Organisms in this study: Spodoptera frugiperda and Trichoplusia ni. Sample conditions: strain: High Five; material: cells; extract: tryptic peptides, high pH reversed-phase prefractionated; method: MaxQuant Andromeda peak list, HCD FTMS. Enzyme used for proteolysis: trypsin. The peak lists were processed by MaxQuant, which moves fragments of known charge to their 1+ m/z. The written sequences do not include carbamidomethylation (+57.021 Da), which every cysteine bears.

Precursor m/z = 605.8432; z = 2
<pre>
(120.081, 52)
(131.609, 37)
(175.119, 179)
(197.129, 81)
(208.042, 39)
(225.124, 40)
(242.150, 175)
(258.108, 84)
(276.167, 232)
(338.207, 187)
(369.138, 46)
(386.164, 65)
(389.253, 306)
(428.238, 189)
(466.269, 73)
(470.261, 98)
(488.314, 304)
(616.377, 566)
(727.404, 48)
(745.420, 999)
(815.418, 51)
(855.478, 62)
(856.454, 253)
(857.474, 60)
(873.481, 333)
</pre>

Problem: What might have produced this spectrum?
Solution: [Gln->pyro-Glu]-QLLQEQVLTR
Conf.: 0.99

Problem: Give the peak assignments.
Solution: y1 = 175.119, y2 = 276.167, y3 = 389.253, y4 = 488.314, y5 = 616.377, y6 = 745.420, y7 = 873.481, b2 = 225.124, b3 = 338.207, b4 = 466.269, y6-H2O = 727.404, y7-H2O = 855.478, y7-NH3 = 856.454, y7-H2O^2 = 428.238, a2 = 197.129, internal LQ = 242.150, internal QE = 258.108, internal EQVL = 470.261

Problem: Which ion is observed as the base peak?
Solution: The annotation at m/z 745.420 is y6, which stands for the last 6 residues (EQVLTR), charge 1+.